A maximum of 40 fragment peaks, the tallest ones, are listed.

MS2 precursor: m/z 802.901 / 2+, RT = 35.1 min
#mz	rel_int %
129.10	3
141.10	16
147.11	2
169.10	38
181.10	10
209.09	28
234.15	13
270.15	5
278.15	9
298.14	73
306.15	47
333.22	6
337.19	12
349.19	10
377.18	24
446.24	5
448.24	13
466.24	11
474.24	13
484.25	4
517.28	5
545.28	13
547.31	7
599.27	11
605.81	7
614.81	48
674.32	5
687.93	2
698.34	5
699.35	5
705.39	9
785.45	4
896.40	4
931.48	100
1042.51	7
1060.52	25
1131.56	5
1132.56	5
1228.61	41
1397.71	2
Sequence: (-17.03)-QPPAPAEPESAVDVSK, near certain
Mods: cyclisation to pyroglutamate on the N-terminus
Elemental formula: C70H109N17O26
Explained intensity: 96%
Source protein: E3 ubiquitin-protein ligase RNF25 (RNF25, Q96BH1)
Location: 267-282
Organism: Homo sapiens
Measured neutral mass: 1603.787 Da
Annotation: y1-H2O+ 129.10, internal PA-CO 141.10, y1+ 147.11, internal PA 169.10, a2+ 181.10, b2+ 209.09, y2+ 234.15, a3+ 278.15, internal PAE 298.14, b3+ 306.15, y3+ 333.22, internal PAPA 337.19, a4+ 349.19, b4+ 377.18, a5+ 446.24, y4+ 448.24, internal PAPAE 466.24, b5+ 474.24, internal PESAV 484.25, a6+ 517.28, b6+ 545.28, y5+ 547.31, internal PESAVD 599.27, y12-H2O++ 605.81, y12++ 614.81, b7+ 674.32, y7+ 705.39, y9+ 931.48, y10-H2O+ 1042.51, y10+ 1060.52, y11+ 1131.56, y11+ iso1 1132.56, y12+ 1228.61

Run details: Sample: Homo sapiens. Fragmentation technique: HCD.